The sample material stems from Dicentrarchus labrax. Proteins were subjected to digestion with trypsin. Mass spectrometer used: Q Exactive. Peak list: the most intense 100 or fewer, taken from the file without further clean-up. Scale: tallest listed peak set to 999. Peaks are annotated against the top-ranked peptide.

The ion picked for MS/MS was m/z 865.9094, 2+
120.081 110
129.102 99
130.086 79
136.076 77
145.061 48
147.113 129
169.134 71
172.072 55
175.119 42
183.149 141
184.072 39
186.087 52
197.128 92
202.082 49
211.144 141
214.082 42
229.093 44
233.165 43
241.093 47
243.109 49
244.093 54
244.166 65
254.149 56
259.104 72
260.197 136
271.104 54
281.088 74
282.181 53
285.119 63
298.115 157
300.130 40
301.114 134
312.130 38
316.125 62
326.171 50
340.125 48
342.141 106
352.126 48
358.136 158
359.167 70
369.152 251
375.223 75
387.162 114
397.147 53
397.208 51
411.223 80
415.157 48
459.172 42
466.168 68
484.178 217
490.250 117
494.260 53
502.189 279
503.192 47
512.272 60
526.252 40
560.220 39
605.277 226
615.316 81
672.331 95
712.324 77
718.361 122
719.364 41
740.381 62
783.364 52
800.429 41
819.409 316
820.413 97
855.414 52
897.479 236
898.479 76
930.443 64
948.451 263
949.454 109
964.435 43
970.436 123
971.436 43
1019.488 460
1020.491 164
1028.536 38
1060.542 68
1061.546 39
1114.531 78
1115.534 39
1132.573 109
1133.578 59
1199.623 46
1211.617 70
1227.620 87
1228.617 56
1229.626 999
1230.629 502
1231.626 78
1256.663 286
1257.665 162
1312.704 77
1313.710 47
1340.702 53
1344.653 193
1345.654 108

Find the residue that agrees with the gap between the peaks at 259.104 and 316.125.
The observed gap, 57.021, agrees with the residue mass of glycine (G), 57.021.

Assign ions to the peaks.
147.113: y1+ +K | 260.197: y2+ +L | 375.223: y3+ +D | 490.250: y4+ +D | 605.277: y5+ +D | 718.361: y6+ +I | 819.409: y7+ +T | 948.451: y8+ +E | 1019.488: y9+ +A | 1132.573: y10+ +L | 1229.626: y11+ +P | 615.316: y11++ | 1344.653: y12+ +D | 145.061: b2+ +SG | 202.082: b3+ +G | 259.104: b4+ +G | 316.125: b5+ +G | 387.162: b6+ +A | 502.189: b7+ +D | 712.324: b9+ +PL | 783.364: b10+ +A | 129.102: y1-H2O+ | 130.086: y1-NH3+ | 930.443: y8-H2O+ | 1211.617: y11-H2O+ | 184.072: b3-H2O+ | 241.093: b4-H2O+ | 298.115: b5-H2O+ | 369.152: b6-H2O+ | 484.178: b7-H2O+ | 359.167: a6+ | 172.072: GGG internal | 183.149: PL-CO internal | 186.087: GGA internal | 211.144: PL internal | 229.093: GGGG internal | 243.109: GGGA internal | 244.093: GAD internal | 282.181: PLA internal | 301.114: GGAD internal | 326.171: DPL internal | 397.208: ADPL internal | 411.223: PLAE internal | 459.172: IDDD internal | 512.272: PLAET internal | 503.192: b7+ isotope | 719.364: y6+ isotope | 820.413: y7+ isotope | 949.454: y8+ isotope | 1020.491: y9+ isotope | 1133.578: y10+ isotope | 1230.629: y11+ isotope | 1231.626: y11+ 2nd isotope | 1345.654: y12+ isotope

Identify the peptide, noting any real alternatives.
SGGGGADPLAETIDDDLK, confident, 99%

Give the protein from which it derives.
Haloacid dehalogenase-like hydrolase domain-containing 5 (hdhd5, A0A8C4DLK7), residues 342 to 359.

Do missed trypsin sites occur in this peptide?
Zero.